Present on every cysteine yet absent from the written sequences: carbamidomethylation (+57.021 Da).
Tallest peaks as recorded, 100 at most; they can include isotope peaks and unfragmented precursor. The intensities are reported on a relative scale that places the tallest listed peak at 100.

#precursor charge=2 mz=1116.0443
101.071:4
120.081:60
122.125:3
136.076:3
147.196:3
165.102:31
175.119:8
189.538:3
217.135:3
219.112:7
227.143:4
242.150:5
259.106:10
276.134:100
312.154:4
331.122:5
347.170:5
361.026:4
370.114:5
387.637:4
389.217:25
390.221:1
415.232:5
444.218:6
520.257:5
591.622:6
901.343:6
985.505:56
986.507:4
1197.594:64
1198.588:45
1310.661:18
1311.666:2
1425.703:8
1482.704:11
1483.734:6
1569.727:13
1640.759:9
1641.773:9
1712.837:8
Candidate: FQIMAASGDIPDVFTTYAGAR [99%]
Mods: none
Error: +0.5 ppm
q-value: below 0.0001
Measured neutral mass: 2230.074 Da
Order not fixed by the main ion series: F1-Q2, P11-D12, V13-A20
Peak identities: 101.07 = immonium Q; 120.08 = immonium F; 136.08 = immonium Y; 175.12 = y1; 242.15 = internal QI; 259.11 = b2-NH3; 276.13 = b2; 312.15 = internal PDV; 331.12 = internal ASGD; 389.22 = b3; 390.22 = b3 isotope; 520.26 = b4; 985.51 = y9; 986.51 = y9 isotope; 1197.59 = y11; 1198.59 = y11 isotope; 1310.66 = y12; 1311.67 = y12 isotope; 1425.70 = y13; 1482.70 = y14; 1569.73 = y15; 1640.76 = y16; 1641.77 = y16 isotope

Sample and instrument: Recorded for this sample: material: cell pellet. enzyme=trypsin. Acquisition instrument: Q Exactive.